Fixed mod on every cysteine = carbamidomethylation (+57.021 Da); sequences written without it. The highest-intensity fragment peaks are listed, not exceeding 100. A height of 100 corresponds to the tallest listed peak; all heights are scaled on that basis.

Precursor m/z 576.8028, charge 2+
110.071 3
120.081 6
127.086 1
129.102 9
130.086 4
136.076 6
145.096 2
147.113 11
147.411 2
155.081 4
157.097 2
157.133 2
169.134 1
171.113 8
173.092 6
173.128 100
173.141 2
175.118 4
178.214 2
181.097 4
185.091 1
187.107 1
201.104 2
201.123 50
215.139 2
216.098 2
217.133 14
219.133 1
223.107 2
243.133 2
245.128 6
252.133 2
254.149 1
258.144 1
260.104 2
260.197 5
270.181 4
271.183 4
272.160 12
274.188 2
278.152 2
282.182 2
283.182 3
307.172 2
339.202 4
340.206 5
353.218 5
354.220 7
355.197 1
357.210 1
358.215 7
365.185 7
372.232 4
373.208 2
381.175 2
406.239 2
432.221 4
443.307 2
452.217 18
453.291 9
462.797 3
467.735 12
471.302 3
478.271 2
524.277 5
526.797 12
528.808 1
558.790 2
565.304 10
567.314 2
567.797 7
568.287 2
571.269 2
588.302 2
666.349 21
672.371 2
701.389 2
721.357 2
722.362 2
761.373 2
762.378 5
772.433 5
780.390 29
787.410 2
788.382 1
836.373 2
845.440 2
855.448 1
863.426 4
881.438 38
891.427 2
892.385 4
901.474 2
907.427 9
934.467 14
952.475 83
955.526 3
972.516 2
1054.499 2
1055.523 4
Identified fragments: 173.128 a2, 952.475 y9, 201.123 b2, 881.438 y8, 780.390 y7, 666.349 y6, 452.217 y4, 934.467 y9-H2O, 272.160 b3, 467.735 y9-H2O 2+, 147.113 y1, 565.304 y5, 129.102 y1-H2O, 567.797 p-H2O 2+, 365.185 y3, 173.092 internal AT, 762.378 y7-H2O, 524.277 y10-H2O 2+, 130.086 y1-NH3, 863.426 y8-H2O, 155.081 internal AT-H2O, 432.221 y8-H2O 2+, 568.287 p-NH3 2+, 216.098 internal TN, 145.096 internal AT-CO, 701.389 b7, 571.269 b6-NH3, 373.208 b4, 588.302 b6, 215.139 internal TL, 278.152 y2, 254.149 b3-H2O, 355.197 b4-H2O
Rank 1: SLATNTLSSMK - secure, 99%
Mods: none | Elemental formula: C47H85N13O18S | Monoisotopic mass: 1151.5856 Da | Mass error: +4.7 ppm | Share of listed intensity explained: 68% | Cleavages seen: 9 of 10 | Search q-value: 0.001 | Precursor neutral mass: 1151.591 Da | Residues whose order the peaks leave open: S1-L2

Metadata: The sample: run type: standard; material: synthetic tryptic peptide pool. Tandem mass spectra were obtained on Orbitrap Fusion ETD by means of HCD fragmentation. Source: synthetic peptides.